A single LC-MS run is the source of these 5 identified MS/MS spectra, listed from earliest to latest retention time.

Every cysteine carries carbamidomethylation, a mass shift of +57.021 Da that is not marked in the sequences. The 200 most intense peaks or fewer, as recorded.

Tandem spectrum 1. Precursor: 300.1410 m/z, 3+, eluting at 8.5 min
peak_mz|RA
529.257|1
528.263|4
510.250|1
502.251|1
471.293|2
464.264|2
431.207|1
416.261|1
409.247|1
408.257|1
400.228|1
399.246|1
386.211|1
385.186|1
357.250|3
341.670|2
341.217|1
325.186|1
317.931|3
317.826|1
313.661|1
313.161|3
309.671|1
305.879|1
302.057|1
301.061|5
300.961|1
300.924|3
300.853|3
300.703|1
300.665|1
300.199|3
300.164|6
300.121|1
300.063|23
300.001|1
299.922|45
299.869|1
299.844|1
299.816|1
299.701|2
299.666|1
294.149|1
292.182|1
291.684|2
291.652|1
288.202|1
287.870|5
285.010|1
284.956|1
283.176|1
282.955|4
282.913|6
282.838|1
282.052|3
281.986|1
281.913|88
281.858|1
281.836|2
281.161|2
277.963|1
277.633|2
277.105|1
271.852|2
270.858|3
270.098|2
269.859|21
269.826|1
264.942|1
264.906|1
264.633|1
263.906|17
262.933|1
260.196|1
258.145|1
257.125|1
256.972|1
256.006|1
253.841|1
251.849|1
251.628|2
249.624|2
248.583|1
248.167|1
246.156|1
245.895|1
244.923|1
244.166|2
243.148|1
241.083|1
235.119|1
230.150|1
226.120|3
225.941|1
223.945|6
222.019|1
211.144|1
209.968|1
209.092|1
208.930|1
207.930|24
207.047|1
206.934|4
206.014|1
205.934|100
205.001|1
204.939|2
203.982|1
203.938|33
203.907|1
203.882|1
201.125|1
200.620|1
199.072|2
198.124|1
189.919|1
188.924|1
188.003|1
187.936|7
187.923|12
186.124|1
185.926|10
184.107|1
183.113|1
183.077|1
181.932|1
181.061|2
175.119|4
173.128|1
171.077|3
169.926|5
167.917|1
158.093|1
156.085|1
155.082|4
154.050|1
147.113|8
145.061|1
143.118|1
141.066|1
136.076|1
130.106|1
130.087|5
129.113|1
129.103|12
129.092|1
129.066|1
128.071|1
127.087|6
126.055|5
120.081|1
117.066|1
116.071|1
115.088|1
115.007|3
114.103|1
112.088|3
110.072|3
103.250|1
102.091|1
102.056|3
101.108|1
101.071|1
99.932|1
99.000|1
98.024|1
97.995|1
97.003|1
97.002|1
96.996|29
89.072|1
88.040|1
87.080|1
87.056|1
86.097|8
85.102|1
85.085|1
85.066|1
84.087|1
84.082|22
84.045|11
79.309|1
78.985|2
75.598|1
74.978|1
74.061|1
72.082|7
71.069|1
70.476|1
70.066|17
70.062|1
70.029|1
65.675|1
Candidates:
1) ESGPPHM(+15.99)K	90%
Identified fragments: {"70.07": "immonium P", "71.07": "immonium P 13C", "74.06": "y1 2+", "84.05": "immonium E-H2O", "84.08": "immonium K-NH3", "85.09": "immonium K-NH3 13C", "101.11": "immonium K", "102.06": "a1", "110.07": "immonium H", "129.10": "y1-H2O", "130.09": "y1-NH3", "130.11": "y1-H2O 13C", "147.11": "y1", "199.07": "b2-H2O", "230.15": "y2-CH4SO", "264.63": "y4 2+", "281.16": "y5-CH4SO 2+", "294.15": "y2", "309.67": "y6-CH4SO 2+", "313.16": "y5 2+", "313.66": "y5 2+ 13C", "341.67": "y6 2+", "385.19": "y7 2+", "431.21": "y3", "464.26": "y4-CH4SO", "510.25": "y4-H2O", "528.26": "y4"}

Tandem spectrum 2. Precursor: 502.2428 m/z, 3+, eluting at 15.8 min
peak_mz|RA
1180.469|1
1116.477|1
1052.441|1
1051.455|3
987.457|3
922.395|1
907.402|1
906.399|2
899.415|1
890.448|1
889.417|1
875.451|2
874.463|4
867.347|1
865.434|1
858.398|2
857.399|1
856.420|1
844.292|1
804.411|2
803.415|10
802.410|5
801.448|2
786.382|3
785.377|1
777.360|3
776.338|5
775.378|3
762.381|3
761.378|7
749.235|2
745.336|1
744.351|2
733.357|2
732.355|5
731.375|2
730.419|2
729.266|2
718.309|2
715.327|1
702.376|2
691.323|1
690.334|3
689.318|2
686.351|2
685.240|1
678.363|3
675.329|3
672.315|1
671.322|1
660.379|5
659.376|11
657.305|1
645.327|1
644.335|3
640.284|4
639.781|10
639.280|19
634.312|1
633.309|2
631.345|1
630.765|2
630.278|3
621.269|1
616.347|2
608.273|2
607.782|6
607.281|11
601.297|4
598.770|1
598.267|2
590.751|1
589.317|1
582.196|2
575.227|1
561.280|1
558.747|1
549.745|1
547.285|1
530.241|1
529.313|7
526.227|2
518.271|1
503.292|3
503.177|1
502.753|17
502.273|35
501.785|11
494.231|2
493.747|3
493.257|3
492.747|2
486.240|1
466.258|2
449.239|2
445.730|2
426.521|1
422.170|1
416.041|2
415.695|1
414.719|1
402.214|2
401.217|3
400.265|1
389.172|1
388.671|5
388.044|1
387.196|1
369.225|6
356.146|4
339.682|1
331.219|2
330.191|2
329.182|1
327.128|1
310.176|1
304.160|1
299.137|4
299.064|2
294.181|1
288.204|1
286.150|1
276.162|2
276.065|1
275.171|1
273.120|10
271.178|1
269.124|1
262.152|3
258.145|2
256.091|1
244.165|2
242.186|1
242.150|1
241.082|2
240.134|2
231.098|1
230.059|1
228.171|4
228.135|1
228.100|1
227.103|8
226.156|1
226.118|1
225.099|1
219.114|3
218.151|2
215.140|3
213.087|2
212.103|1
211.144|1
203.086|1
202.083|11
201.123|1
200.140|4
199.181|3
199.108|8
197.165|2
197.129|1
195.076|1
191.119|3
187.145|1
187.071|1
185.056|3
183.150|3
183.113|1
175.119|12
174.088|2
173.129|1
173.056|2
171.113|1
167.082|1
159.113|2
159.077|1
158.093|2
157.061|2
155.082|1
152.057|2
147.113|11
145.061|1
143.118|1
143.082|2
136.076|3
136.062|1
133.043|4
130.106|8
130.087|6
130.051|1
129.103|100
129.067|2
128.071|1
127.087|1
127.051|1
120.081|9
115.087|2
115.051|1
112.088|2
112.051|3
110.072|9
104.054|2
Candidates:
1) VKPEEM(+15.99)MDERPK	85%
2) VKPEEMM(+15.99)DERPK	5%
Identified fragments for the first candidate: {"104.05": "immonium M", "112.09": "immonium R-NH3", "129.10": "y1-H2O", "130.09": "y1-NH3", "130.11": "y1-H2O 13C", "147.11": "y1", "211.14": "b2-NH3", "226.16": "y2-H2O", "228.17": "b2", "244.17": "y2", "400.27": "y3", "426.52": "y10 3+", "494.23": "y8-CH4SO 2+", "526.23": "y8 2+", "529.31": "y4", "590.75": "y9 2+", "607.28": "y10-CH4SO 2+", "607.78": "y10-CH4SO 2+ 13C", "630.28": "y10-H2O 2+", "630.77": "y10-NH3 2+", "639.28": "y10 2+", "639.78": "y10 2+ 13C", "640.28": "y10 2+ 13C2", "644.34": "y5", "775.38": "y6", "987.46": "y8-CH4SO", "1051.46": "y8"}

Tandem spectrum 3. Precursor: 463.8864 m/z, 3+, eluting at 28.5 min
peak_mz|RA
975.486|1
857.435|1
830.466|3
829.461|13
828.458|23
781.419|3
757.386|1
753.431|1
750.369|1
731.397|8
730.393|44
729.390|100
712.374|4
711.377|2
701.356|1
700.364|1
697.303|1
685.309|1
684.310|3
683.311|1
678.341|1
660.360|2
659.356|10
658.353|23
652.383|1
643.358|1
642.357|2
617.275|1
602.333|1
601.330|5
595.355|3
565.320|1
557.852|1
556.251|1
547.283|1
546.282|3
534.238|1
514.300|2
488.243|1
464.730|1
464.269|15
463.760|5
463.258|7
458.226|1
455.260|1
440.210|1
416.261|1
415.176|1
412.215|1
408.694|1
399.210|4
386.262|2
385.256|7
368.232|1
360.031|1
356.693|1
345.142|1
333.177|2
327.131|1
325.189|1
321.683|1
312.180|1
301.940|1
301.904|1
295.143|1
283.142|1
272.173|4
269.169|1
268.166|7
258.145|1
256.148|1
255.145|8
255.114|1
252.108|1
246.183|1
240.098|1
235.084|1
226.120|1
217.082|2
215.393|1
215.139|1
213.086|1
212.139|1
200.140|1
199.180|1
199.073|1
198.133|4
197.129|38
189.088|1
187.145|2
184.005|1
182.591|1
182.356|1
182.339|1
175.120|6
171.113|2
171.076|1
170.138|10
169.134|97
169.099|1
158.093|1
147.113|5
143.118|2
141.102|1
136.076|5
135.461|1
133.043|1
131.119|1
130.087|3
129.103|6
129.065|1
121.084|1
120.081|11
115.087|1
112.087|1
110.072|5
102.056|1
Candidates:
1) YNHPQGFFSHR	90%
Identified fragments: {"110.07": "immonium H", "112.09": "immonium R-NH3", "120.08": "immonium F", "121.08": "immonium F 13C", "136.08": "immonium Y", "158.09": "y1-NH3", "175.12": "y1", "312.18": "y2", "399.21": "y3", "415.18": "b3", "488.24": "y8 2+", "546.28": "y4", "547.28": "y4 13C", "697.30": "b6", "750.37": "y6", "975.49": "y8"}
Another precursor seems to contribute: PVAGSELPR (2+, m/z 463.26): b2 197.13, b3 268.17, y2 272.17, b4 325.19, y3 385.26, y4 514.30, y5 601.33, y6 658.35, y7 729.39, y8 828.46

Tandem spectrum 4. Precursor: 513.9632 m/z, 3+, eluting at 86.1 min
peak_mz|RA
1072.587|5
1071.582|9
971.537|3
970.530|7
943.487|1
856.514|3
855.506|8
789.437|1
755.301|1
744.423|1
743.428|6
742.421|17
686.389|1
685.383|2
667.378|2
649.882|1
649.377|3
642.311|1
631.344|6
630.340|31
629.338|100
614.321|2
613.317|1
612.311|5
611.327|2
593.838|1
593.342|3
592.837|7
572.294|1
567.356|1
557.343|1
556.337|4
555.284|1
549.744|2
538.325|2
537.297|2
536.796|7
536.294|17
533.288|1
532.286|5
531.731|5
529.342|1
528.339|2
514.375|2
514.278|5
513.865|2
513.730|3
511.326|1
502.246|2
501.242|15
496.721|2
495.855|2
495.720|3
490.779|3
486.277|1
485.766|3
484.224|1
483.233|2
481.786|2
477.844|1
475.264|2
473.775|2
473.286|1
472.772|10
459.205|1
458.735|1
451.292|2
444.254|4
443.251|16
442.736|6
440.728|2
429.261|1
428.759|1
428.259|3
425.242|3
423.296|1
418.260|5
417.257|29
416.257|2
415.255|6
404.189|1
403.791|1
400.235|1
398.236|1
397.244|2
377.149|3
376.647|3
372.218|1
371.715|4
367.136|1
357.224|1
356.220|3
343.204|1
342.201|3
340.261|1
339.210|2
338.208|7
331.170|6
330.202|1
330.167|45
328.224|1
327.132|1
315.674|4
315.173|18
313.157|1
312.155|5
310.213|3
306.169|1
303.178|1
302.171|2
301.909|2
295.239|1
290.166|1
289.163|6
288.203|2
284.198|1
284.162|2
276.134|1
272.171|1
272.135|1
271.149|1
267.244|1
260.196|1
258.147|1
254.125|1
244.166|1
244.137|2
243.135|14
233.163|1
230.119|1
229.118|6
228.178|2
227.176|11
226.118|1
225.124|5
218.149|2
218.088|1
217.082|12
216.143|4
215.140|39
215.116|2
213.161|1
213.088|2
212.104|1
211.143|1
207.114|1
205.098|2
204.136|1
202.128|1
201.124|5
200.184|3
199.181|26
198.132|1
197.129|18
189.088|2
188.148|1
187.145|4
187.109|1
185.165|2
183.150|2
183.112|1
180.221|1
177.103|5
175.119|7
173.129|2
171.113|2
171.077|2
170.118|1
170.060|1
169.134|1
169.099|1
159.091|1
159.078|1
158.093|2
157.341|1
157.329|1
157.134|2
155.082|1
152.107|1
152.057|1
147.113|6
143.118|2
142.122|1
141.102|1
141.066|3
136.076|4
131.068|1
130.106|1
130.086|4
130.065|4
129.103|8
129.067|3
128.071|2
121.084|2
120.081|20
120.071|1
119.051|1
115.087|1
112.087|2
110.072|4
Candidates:
1) ELLITDLLPDNRK	99%
Identified fragments: {"112.09": "immonium R-NH3", "129.10": "y1-H2O", "130.09": "y1-NH3", "130.11": "y1-H2O 13C", "147.11": "y1", "183.15": "int. LP-CO", "189.09": "int. TD-CO", "199.18": "int. LL-CO", "200.18": "int. LL-CO 13C", "201.12": "int. DL-CO", "202.13": "int. DL-CO 13C", "211.14": "int. LP", "213.09": "int. PD", "215.14": "a2", "216.14": "a2 13C", "217.08": "int. TD", "218.09": "int. TD 13C", "225.12": "b2-H2O", "227.18": "int. LL", "228.18": "int. LL 13C", "229.12": "int. DL", "230.12": "int. DL 13C", "243.14": "b2", "244.14": "b2 13C", "306.17": "y5-H2O 2+", "312.16": "int. ITD-H2O", "313.16": "int. ITD-H2O 13C", "315.17": "y5 2+", "315.67": "y5 2+ 13C", "327.13": "int. PDN", "328.22": "a3", "330.17": "int. ITD", "331.17": "int. ITD 13C", "338.21": "b3-H2O", "339.21": "b3-H2O 13C", "340.26": "int. LLI", "342.20": "int. DLL", "343.20": "int. DLL 13C", "356.22": "b3", "357.22": "b3 13C", "371.72": "y6 2+", "372.22": "y6 2+ 13C", "400.24": "y3-NH3", "417.26": "y3", "418.26": "y3 13C", "428.26": "y7 2+", "428.76": "y7 2+ 13C", "429.26": "y7 2+ 13C2", "443.25": "int. LITD", "444.25": "int. LITD 13C", "451.29": "b4-H2O", "483.23": "int. PDNR", "485.77": "y8 2+", "514.28": "y4-H2O", "532.29": "y4", "533.29": "y4 13C", "536.29": "y9 2+", "536.80": "y9 2+ 13C", "537.30": "y9 2+ 13C2", "592.84": "y10 2+", "593.34": "y10 2+ 13C", "593.84": "y10 2+ 13C2", "611.33": "y5-H2O", "612.31": "y5-NH3", "613.32": "y5-NH3 13C", "629.34": "y5", "630.34": "y5 13C", "631.34": "y5 13C2", "649.38": "y11 2+", "649.88": "y11 2+ 13C", "685.38": "b6", "686.39": "b6 13C", "742.42": "y6", "743.43": "y6 13C", "855.51": "y7", "856.51": "y7 13C", "970.53": "y8", "971.54": "y8 13C", "1071.58": "y9", "1072.59": "y9 13C"}

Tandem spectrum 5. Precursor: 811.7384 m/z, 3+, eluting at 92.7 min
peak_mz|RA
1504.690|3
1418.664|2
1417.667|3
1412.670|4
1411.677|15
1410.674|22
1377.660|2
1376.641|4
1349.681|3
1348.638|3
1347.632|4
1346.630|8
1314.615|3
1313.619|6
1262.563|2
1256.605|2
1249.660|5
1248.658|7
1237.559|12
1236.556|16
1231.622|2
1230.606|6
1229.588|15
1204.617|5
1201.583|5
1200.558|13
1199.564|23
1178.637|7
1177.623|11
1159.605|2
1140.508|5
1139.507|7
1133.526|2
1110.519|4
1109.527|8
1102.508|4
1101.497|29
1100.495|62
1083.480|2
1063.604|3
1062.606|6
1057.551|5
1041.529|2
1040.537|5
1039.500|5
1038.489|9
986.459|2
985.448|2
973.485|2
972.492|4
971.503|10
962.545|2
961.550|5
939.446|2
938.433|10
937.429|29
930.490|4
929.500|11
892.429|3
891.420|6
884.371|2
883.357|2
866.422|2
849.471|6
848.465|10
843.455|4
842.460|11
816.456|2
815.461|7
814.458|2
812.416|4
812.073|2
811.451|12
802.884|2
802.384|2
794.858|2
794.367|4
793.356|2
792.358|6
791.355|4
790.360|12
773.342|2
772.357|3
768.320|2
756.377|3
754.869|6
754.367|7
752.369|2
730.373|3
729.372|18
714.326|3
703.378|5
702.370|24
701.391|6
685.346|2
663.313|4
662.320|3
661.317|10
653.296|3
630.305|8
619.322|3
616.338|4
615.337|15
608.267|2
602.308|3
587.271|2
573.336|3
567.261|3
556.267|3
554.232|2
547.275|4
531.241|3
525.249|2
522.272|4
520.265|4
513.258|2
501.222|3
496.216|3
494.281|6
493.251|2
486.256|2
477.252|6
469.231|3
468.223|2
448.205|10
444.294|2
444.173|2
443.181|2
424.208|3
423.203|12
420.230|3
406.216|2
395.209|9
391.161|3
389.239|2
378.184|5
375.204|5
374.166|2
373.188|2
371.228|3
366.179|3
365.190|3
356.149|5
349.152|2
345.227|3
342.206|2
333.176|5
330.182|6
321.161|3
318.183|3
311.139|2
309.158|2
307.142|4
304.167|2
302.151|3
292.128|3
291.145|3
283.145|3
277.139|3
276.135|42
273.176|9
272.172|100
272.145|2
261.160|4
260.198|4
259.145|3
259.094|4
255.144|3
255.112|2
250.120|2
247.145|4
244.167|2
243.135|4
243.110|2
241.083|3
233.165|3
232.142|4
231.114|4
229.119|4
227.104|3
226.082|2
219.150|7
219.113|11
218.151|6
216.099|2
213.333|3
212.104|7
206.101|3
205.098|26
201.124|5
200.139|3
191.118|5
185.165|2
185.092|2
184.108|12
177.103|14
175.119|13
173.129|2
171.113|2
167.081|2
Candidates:
1) DRQMVVLEEEFQNISPEELK	99%
Identified fragments: {"255.11": "b2-NH3", "260.20": "y2", "307.14": "b5-NH3 2+", "365.19": "b6 2+", "371.23": "y3-H2O", "389.24": "y3", "477.25": "b8-H2O 2+", "486.26": "b8 2+", "531.24": "b4", "602.31": "a5", "615.34": "y5", "616.34": "y5 13C", "630.31": "b5", "685.35": "y6-NH3", "702.37": "y6", "703.38": "y6 13C", "729.37": "b6", "730.37": "b6 13C", "814.46": "a7", "815.46": "y7", "842.46": "b7", "866.42": "b14 2+", "929.50": "y8", "971.50": "b8", "1040.54": "y9-NH3", "1057.55": "y9", "1159.61": "y19 2+", "1204.62": "y10", "1229.59": "b10", "1376.64": "b11"}
Another precursor seems to contribute: GFAFVYFENVDDAK (2+, m/z 811.38): b2 205.10, y2 218.15, b3 276.14, y3 333.18, b4 423.20, y4 448.21, b5 522.27, y5 547.28, y6 661.32, y7 790.36, y8 937.43, y9 1100.50, y10 1199.56, y11 1346.63, y12 1417.67

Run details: Sample: Homo sapiens. Urea denaturation and sonication, DTT reduction, iodoacetamide alkylation, LysC/trypsin overnight digestion, C18 StageTip cleanup; label-free LC-MS/MS on Orbitrap instruments. Recorded for this sample: treatment: vehicle (DMSO); time: 7 h; method: label-free. The digesting enzyme was trypsin. Fragmentation | HCD.